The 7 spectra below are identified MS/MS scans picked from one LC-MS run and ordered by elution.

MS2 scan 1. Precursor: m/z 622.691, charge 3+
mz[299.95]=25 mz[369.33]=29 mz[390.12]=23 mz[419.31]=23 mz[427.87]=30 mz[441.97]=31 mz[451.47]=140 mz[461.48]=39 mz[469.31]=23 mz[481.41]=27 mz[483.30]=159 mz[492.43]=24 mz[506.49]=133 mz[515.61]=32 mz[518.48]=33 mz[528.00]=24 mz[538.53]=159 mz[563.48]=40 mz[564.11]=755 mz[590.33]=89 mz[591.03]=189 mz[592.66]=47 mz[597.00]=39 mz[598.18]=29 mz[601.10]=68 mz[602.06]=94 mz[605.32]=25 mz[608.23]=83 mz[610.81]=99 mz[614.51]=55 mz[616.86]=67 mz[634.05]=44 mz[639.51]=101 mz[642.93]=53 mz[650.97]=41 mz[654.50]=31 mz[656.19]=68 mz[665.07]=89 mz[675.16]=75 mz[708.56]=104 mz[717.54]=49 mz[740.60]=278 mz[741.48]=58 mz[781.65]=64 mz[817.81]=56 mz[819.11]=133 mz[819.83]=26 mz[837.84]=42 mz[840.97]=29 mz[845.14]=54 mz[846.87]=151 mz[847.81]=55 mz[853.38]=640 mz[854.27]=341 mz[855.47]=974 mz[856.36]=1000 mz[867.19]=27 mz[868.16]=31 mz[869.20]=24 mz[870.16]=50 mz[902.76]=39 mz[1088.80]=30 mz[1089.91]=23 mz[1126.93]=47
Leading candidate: [TMTpro]-RGPPGLEDTTSK[TMTpro] (secure)
Chemical formula: C68[13C]14H138N18[15N]4O26
Monoisotopic mass: 1865.0504 Da
Share of listed intensity explained: 41%
What each peak is:
m/z 441.97: b6²⁺
m/z 451.47: y1
m/z 461.48: b1
m/z 506.49: b7²⁺
m/z 518.48: b2
m/z 538.53: y2
m/z 564.11: b8²⁺
m/z 614.51: b9²⁺
m/z 639.51: y3
m/z 665.07: b10²⁺
m/z 675.16: y10²⁺
m/z 708.56: b11²⁺
m/z 740.60: y4
m/z 741.48: y4 iso1
m/z 855.47: y5

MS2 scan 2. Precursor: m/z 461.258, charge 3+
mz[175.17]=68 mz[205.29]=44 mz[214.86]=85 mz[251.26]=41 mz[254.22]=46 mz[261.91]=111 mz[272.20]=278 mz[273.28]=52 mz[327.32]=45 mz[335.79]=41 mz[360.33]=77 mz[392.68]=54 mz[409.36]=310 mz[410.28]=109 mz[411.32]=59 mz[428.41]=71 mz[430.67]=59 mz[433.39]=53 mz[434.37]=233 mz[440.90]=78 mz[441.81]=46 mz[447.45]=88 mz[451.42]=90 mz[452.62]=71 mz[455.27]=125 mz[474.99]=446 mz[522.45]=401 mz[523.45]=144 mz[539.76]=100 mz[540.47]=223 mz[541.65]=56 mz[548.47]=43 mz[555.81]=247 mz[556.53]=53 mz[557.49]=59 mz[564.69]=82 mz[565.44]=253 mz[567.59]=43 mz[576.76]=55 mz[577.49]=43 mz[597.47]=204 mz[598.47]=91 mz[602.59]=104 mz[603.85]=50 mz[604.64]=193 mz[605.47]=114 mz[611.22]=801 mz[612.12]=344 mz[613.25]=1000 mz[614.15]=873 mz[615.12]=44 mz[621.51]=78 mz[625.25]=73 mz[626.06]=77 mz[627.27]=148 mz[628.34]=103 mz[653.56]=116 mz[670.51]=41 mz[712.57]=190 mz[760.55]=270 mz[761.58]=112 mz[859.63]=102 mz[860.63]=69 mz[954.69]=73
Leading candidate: [TMTpro]-EMFLERPR (secure)
Chemical formula: C55[13C]7H101N15[15N]2O16S
Monoisotopic mass: 1380.7508 Da
Share of listed intensity explained: 27%
What each peak is:
m/z 175.17: y1
m/z 214.86: y3²⁺
m/z 254.22: y2-H2O
m/z 272.20: y2
m/z 335.79: y5²⁺
m/z 409.36: y6²⁺
m/z 428.41: y3
m/z 434.37: b1
m/z 474.99: y7²⁺
m/z 555.81: b6²⁺
m/z 557.49: y4
m/z 565.44: b2
m/z 604.64: b7²⁺
m/z 670.51: y5
m/z 712.57: b3
m/z 954.69: b5

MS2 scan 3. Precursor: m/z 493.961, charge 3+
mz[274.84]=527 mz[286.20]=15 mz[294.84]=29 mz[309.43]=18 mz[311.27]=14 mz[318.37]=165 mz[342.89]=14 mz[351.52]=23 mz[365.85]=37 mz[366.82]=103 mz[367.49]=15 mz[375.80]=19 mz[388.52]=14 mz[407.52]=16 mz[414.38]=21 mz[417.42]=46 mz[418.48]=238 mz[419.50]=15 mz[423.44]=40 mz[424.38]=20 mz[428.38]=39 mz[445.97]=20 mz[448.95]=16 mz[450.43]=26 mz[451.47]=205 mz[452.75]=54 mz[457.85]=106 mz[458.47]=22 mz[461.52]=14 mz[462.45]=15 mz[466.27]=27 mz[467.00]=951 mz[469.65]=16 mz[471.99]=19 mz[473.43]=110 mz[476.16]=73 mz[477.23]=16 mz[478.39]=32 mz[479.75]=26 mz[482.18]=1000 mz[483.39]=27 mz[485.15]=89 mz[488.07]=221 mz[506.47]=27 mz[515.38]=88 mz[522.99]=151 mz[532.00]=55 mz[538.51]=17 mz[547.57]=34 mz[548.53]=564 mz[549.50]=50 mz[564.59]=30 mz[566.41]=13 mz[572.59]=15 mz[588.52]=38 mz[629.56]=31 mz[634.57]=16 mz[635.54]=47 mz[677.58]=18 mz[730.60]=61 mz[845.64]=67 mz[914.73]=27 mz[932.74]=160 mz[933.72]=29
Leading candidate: [TMTpro]-IPGGTDSPK[TMTpro] (secure)
Chemical formula: C53[13C]14H112N12[15N]4O20
Monoisotopic mass: 1478.8590 Da
Share of listed intensity explained: 65%
What each peak is:
m/z 274.84: y2²⁺
m/z 318.37: y3²⁺
m/z 365.85: b5²⁺
m/z 366.82: y4-H2O²⁺
m/z 414.38: b6-H2O²⁺
m/z 418.48: b1
m/z 419.50: b1 iso1
m/z 423.44: b6²⁺
m/z 451.47: y1
m/z 457.85: b7-H2O²⁺
m/z 467.00: b7²⁺
m/z 488.07: prec-H2O³⁺
m/z 515.38: b8²⁺ or b2
m/z 522.99: y8-H2O²⁺
m/z 532.00: y8²⁺
m/z 548.53: y2
m/z 549.50: y2 iso1
m/z 629.56: b4
m/z 635.54: y3
m/z 730.60: b5
m/z 845.64: b6
m/z 932.74: b7
m/z 933.72: b7 iso1

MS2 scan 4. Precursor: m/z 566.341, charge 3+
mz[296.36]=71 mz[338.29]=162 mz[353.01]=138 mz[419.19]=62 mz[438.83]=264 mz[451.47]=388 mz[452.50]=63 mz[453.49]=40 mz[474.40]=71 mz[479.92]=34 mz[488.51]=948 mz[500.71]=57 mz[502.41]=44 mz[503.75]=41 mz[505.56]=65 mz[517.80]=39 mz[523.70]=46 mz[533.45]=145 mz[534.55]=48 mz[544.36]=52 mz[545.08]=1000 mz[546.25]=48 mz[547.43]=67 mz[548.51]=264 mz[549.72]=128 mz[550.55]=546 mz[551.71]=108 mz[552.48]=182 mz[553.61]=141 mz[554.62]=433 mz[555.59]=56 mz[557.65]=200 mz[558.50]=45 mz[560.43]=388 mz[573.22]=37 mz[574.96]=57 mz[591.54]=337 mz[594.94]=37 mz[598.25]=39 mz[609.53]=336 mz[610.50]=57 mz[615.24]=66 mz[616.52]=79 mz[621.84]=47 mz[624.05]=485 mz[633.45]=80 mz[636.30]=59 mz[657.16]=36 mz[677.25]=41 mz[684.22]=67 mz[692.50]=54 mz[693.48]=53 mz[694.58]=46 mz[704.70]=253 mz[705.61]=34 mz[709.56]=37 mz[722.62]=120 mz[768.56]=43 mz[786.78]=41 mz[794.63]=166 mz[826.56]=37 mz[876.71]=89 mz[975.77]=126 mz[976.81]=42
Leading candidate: [TMTpro]-SIQQDVLGTK[TMTpro] (secure)
Chemical formula: C62[13C]14H131N15[15N]4O23
Monoisotopic mass: 1696.0016 Da
Share of listed intensity explained: 54%
What each peak is:
m/z 438.83: b5²⁺
m/z 451.47: y1
m/z 452.50: y1 iso1
m/z 488.51: b6²⁺
m/z 505.56: b2
m/z 545.08: b7²⁺
m/z 552.48: y2
m/z 560.43: prec-H2O³⁺
m/z 591.54: y3-H2O
m/z 609.53: y3
m/z 610.50: y3 iso1
m/z 616.52: b3-NH3
m/z 624.05: b9²⁺
m/z 633.45: b3
m/z 722.62: y4
m/z 876.71: b5
m/z 975.77: b6
m/z 976.81: b6 iso1

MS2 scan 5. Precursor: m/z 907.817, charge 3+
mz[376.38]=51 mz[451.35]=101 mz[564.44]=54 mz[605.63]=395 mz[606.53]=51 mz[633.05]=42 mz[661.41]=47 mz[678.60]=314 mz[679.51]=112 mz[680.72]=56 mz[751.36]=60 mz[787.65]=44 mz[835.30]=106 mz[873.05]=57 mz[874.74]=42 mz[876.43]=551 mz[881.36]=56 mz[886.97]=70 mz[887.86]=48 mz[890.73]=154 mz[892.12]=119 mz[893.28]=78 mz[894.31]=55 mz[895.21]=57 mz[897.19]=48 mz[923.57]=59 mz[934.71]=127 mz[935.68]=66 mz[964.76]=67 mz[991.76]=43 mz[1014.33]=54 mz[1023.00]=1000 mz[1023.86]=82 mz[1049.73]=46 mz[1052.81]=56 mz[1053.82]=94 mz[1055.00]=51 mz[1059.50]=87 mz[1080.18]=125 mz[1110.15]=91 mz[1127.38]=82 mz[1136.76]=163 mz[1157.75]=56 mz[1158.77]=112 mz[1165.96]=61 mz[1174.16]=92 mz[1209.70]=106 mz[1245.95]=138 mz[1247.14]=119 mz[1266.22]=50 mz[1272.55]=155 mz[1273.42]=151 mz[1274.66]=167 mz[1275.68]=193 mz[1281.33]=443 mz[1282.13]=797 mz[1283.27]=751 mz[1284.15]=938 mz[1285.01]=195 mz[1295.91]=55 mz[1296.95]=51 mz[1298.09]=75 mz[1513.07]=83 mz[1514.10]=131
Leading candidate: [TMTpro]-AQTSLESQFTDRYPDNLK[TMTpro] (secure)
Chemical formula: C107[13C]14H191N27[15N]4O39
Monoisotopic mass: 2720.4267 Da
Share of listed intensity explained: 28%
What each peak is:
m/z 376.38: b1
m/z 451.35: y1
m/z 564.44: y2
m/z 605.63: b3 or y7²⁺
m/z 678.60: y3
m/z 679.51: y3 iso1
m/z 835.30: b12²⁺
m/z 890.73: y5
m/z 934.71: b6
m/z 935.68: b6 iso1
m/z 1023.00: b15²⁺
m/z 1053.82: y6
m/z 1055.00: y6 iso1
m/z 1059.50: y15²⁺
m/z 1127.38: b17-H2O²⁺

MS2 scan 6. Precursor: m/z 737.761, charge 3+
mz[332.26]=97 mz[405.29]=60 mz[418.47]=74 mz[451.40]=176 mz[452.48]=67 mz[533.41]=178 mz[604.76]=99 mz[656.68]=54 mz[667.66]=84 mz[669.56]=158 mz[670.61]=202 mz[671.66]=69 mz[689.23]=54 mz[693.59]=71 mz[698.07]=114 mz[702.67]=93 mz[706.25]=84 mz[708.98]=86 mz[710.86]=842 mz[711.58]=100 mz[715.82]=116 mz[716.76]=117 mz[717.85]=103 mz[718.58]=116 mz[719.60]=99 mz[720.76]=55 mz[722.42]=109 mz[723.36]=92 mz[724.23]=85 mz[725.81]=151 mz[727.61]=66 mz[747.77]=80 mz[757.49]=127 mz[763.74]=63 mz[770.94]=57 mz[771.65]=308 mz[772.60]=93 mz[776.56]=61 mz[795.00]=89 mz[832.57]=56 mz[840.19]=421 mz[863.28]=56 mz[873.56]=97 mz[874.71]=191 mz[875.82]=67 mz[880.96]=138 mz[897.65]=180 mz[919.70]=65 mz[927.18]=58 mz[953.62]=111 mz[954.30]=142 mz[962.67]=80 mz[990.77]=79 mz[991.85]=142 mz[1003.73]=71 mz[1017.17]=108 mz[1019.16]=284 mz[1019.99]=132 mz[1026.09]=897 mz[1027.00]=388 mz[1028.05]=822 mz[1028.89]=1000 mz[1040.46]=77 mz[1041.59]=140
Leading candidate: [TMTpro]-LDNEK[TMTpro]EGFPITAIR (secure)
Chemical formula: C87[13C]14H165N21[15N]4O29
Monoisotopic mass: 2210.2556 Da
Share of listed intensity explained: 25%
What each peak is:
m/z 418.47: b1
m/z 533.41: b2
m/z 669.56: b6²⁺
m/z 670.61: y6
m/z 671.66: y6 iso1
m/z 689.23: b7-H2O²⁺
m/z 698.07: b7²⁺
m/z 718.58: y10²⁺
m/z 771.65: b8²⁺
m/z 776.56: b4
m/z 840.19: y12²⁺
m/z 874.71: y8
m/z 875.82: y8 iso1
m/z 897.65: y13²⁺
m/z 927.18: b11²⁺
m/z 962.67: b12²⁺
m/z 1003.73: y9
m/z 1019.16: b13²⁺

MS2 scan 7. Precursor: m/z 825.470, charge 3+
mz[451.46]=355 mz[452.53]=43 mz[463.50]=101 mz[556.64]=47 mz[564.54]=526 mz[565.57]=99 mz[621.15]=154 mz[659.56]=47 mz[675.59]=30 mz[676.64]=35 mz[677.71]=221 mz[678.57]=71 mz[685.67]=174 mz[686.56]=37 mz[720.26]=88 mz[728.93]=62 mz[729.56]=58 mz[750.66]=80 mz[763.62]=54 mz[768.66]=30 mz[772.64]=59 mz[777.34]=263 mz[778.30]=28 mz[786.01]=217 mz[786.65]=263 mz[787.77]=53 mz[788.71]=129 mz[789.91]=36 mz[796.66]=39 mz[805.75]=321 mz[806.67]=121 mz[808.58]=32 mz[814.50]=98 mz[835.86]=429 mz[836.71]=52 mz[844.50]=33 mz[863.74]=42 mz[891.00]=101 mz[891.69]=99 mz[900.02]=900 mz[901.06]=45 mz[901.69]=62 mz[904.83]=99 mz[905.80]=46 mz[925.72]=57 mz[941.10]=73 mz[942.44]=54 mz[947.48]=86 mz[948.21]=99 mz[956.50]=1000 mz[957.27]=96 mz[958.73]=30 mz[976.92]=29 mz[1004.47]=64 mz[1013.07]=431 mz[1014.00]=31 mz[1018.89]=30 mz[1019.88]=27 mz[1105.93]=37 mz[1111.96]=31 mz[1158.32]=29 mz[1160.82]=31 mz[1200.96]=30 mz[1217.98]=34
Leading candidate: [TMTpro]-LLQHEWEESNVQILK[TMTpro] (secure)
Chemical formula: C100[13C]14H182N24[15N]4O32
Monoisotopic mass: 2473.3826 Da
Share of listed intensity explained: 46%
What each peak is:
m/z 451.46: y1
m/z 452.53: y1 iso1
m/z 463.50: b5²⁺
m/z 564.54: y2
m/z 565.57: y2 iso1
m/z 621.15: b7²⁺
m/z 659.56: b3
m/z 677.71: y3
m/z 678.57: y3 iso1
m/z 685.67: b8²⁺
m/z 720.26: b9-H2O²⁺
m/z 768.66: a4
m/z 777.34: b10-H2O²⁺
m/z 786.01: b10²⁺
m/z 788.71: y4-NH3
m/z 789.91: y4-NH3 iso1
m/z 796.66: b4
m/z 805.75: y4
m/z 806.67: y4 iso1
m/z 835.86: b11²⁺
m/z 904.83: y5
m/z 905.80: y5 iso1
m/z 925.72: b5
m/z 1018.89: y6
m/z 1105.93: y7

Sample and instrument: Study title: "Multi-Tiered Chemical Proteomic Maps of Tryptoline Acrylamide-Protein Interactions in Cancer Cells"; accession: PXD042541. The sample was prepared from Homo sapiens. The study maps protein targets of stereochemically defined, alkyne-tagged tryptoline acrylamide electrophiles (stereoprobes) in human cancer cells. It combines protein-directed and cysteine-directed activity-based protein profiling of compound-treated cells. Each run appears to combine several compound treatments in one multiplexed sample. Recorded for this sample: strain: Ramos; material: cells. Digestion enzyme: trypsin. MS2 fragmentation method: CID. Fragments were measured at unit resolution, so match them within 0.5 m/z.